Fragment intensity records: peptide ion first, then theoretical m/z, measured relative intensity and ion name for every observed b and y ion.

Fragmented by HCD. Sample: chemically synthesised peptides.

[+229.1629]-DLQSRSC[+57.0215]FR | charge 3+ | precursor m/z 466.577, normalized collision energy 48
(175.119,3501) <y(1)>
(322.187,1200) <y(2)>
(345.197,9999) <b(1)>
(363.179,100) <y(5)²⁺>
(415.240,600) <b(5)²⁺>
(458.281,2700) <b(2)>
(458.756,200) <b(6)²⁺>
(470.725,200) <y(7)²⁺>
(482.218,900) <y(3)>
(527.267,800) <y(8)²⁺>
(569.250,1899) <y(4)>
(586.340,900) <b(3)>
(673.372,300) <b(4)>

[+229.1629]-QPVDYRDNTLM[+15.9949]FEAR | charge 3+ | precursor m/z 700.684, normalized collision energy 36
(120.081,597) <F immonium>
(175.119,2239) <y(1)>
(246.156,4924) <y(2)>
(358.229,5971) <b(1)>
(375.199,298) <y(3)>
(455.282,298) <b(2)>
(494.774,298) <b(6)²⁺>
(522.267,746) <y(4)>
(552.288,597) <b(7)²⁺>
(554.350,895) <b(3)>
(609.309,149) <b(8)²⁺>
(659.833,597) <b(9)²⁺>
(669.377,9999) <b(4)>
(716.338,3581) <y(11)²⁺>
(782.387,298) <y(6)>
(789.893,597) <b(11)²⁺>
(832.440,448) <b(5)>
(863.427,298) <b(12)²⁺>
(871.912,448) <y(14)²⁺>
(927.948,448) <b(13)²⁺>
(997.477,149) <y(8)>
(1112.504,149) <y(9)>

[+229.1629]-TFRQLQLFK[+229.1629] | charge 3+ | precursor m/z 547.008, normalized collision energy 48
(317.697,4799) <b(3)²⁺>
(331.218,6401) <b(1)>
(376.276,9999) <y(1)>
(381.727,1600) <b(4)²⁺>
(438.269,900) <b(5)²⁺>
(439.289,200) <y(5)²⁺>
(478.286,4099) <b(2)>
(502.298,3601) <b(6)²⁺>
(523.344,7402) <y(2)>
(558.840,600) <b(7)²⁺>
(632.374,300) <b(8)²⁺>
(634.387,3200) <b(3)>
(636.428,3000) <y(3)>
(654.903,300) <y(8)²⁺>
(762.446,300) <b(4)>
(764.487,1200) <y(4)>
(875.530,700) <b(5)>
(877.571,500) <y(5)>
(1003.589,500) <b(6)>
(1005.629,200) <y(6)>

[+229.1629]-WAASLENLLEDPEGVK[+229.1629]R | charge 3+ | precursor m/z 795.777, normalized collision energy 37
(175.119,400) <y(1)>
(344.737,1100) <y(4)²⁺>
(416.250,700) <b(1)>
(457.785,9999) <y(6)²⁺>
(487.287,600) <b(2)>
(515.298,300) <y(7)²⁺>
(558.324,700) <b(3)>
(636.361,100) <y(9)²⁺>
(645.356,800) <b(4)>
(688.467,300) <y(4)>
(692.904,100) <y(10)²⁺>
(749.925,200) <y(11)²⁺>
(758.440,900) <b(5)>
(887.482,700) <b(6)>
(914.562,1600) <y(6)>
(950.023,200) <y(15)²⁺>
(985.541,300) <y(16)²⁺>
(1001.525,900) <b(7)>
(1029.589,200) <y(7)>
(1106.107,100) <b(16)²⁺>
(1114.609,800) <b(8)>
(1158.632,300) <y(8)>
(1227.693,100) <b(9)>
(1271.716,200) <y(9)>
(1356.736,100) <b(10)>
(1471.763,700) <b(11)>

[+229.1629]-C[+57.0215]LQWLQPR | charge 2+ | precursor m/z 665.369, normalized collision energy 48
(175.119,3701) <y(1)>
(257.161,200) <y(4)²⁺>
(272.172,5698) <y(2)>
(390.201,9599) <b(1)>
(400.230,700) <y(3)>
(503.285,5400) <b(2)>
(513.314,800) <y(4)>
(631.344,9999) <b(3)>
(699.394,600) <y(5)>
(817.423,1200) <b(4)>
(827.452,200) <y(6)>
(930.507,200) <b(5)>
(940.536,300) <y(7)>